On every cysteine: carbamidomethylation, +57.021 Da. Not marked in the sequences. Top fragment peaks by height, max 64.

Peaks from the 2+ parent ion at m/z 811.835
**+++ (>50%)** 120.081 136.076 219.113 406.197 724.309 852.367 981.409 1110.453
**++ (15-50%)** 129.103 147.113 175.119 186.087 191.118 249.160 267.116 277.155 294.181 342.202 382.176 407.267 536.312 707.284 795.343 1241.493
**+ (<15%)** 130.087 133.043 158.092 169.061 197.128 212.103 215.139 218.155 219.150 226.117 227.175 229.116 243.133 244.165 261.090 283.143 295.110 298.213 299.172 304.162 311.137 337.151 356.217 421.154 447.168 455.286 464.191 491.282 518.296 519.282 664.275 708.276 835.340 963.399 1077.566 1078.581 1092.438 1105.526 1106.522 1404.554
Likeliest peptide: AFYMEEGAPYCER - 0.99
PTMs: only the fixed ones
Cleavages seen: 10 of 12
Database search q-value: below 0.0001
Species: Mus musculus
Neutral mass: 1621.655 Da
Residues the ladder does not order: A1-F2, P9-Y10
Fragment ions: [(120.08, "imm F"), (133.04, "imm C(cam)"), (136.08, "imm Y"), (158.09, "y1-NH3"), (175.12, "y1"), (191.12, "a2"), (219.11, "b2"), (226.12, "int. GAP"), (261.09, "int. ME"), (267.12, "int. YM-CO"), (283.14, "int. FY-CO"), (295.11, "int. YM"), (304.16, "y2"), (311.14, "int. FY"), (382.18, "b3"), (421.15, "int. PYC"), (447.17, "y3-NH3"), (464.19, "y3"), (707.28, "y5-NH3"), (724.31, "y5"), (795.34, "y6"), (835.34, "y7-NH3"), (852.37, "y7"), (963.40, "y8-H2O"), (981.41, "y8"), (1092.44, "y9-H2O"), (1110.45, "y9"), (1241.49, "y10"), (1404.55, "y11")]

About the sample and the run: organism=Mus musculus. Sample details: material: prostate; treatment: untreated; time: 8 weeks. Digest: trypsin. Acquired on Q Exactive with HCD.